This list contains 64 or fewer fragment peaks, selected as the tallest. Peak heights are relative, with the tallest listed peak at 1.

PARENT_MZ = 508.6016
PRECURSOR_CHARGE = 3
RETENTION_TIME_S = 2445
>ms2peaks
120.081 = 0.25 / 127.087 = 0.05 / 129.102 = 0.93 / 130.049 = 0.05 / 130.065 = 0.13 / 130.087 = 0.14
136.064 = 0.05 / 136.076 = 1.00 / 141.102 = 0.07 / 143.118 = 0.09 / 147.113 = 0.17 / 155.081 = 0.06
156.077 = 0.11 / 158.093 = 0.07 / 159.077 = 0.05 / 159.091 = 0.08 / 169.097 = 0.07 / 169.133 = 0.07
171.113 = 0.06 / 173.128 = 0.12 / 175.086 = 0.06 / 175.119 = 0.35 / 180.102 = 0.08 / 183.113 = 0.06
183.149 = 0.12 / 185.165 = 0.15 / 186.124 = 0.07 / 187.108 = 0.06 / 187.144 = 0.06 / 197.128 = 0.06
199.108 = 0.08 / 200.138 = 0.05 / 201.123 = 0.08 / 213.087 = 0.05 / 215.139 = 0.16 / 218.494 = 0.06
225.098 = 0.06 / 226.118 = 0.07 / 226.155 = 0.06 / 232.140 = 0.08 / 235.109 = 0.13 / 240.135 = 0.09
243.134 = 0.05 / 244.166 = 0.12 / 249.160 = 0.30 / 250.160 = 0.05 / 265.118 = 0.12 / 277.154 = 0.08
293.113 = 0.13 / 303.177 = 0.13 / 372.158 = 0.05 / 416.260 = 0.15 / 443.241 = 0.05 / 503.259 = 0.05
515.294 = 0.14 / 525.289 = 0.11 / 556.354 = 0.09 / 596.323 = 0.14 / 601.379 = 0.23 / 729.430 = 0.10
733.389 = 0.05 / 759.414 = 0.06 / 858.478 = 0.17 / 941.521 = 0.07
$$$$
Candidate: IYELM[Oxidation]EQGKIAGR (firm, 99%)
Formula: C66H110N18O21S
Calculated monoisotopic mass: 1522.7814 Da
Matched intensity: 34%
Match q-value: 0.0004
Fragment assignments: 136.076 (immonium Y), 158.093 (y1-NH3+), 175.119 (y1+), 232.140 (y2+), 249.160 (a2+), 277.154 (b2+), 303.177 (y3+), 416.260 (y4+), 503.259 (y9++), 601.379 (y6+), 729.430 (y7+), 858.478 (y8+), 941.521 (y9-CH4SO+)

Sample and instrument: The sample: material: conidial surface peptides (trypsin shaving); medium: potato dextrose agar. Protein cleavage by trypsin. Source instrument: Q Exactive HF.